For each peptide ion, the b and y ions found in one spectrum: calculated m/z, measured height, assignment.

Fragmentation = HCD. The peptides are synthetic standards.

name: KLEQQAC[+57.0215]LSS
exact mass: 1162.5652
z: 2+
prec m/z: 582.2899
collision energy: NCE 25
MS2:
106.050  9 = y1, 193.082  88 = y2, 242.186  4 = b2, 306.166  15 = y3, 314.177  2 = b5^2+,
349.695  8 = b6^2+, 371.229  10 = b3, 429.711  36 = b7^2+, 466.197  14 = y4, 486.253  30 = b8^2+,
499.287  6 = b4, 529.769  84 = b9^2+, 537.234  6 = y5, 627.346  11 = b5, 665.292  5 = y6,
698.383  35 = b6, 793.351  5 = y7, 858.414  67 = b7, 922.393  2 = y8, 971.498  100 = b8,
1058.530  7 = b9
END

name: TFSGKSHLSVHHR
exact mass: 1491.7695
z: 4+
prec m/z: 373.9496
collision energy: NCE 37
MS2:
175.119  84 = y1, 225.122  26 = y3^2+, 249.123  11 = b2, 274.656  8 = y4^2+, 312.178  64 = y2,
374.714  6 = y6^2+, 443.244  10 = y7^2+, 449.237  49 = y3, 486.760  8 = y8^2+, 548.305  24 = y4,
635.337  100 = y5, 748.421  49 = y6, 885.480  10 = y7, 972.512  11 = y8
END

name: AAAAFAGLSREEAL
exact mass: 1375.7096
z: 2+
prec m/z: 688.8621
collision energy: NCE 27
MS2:
132.102  11 = y1, 143.081  19 = b2, 203.139  17 = y2, 214.119  52 = b3, 285.156  44 = b4,
332.182  2 = y3, 432.224  41 = b5, 458.754  1 = b10^2+, 461.224  2 = y4, 473.254  1 = y9^2+,
503.261  23 = b6, 523.275  5 = b11^2+, 546.788  5 = y10^2+, 560.283  8 = b7, 582.306  2 = y11^2+,
587.796  17 = b12^2+, 617.325  13 = y5, 617.825  2 = y12^2+, 623.315  9 = b13^2+, 673.367  9 = b8,
704.357  39 = y6, 760.399  3 = b9, 817.441  18 = y7, 874.463  100 = y8, 916.500  9 = b10,
945.500  92 = y9, 1045.542  8 = b11, 1092.568  65 = y10, 1163.605  17 = y11, 1174.585  19 = b12,
1234.643  9 = y12, 1245.622  5 = b13
END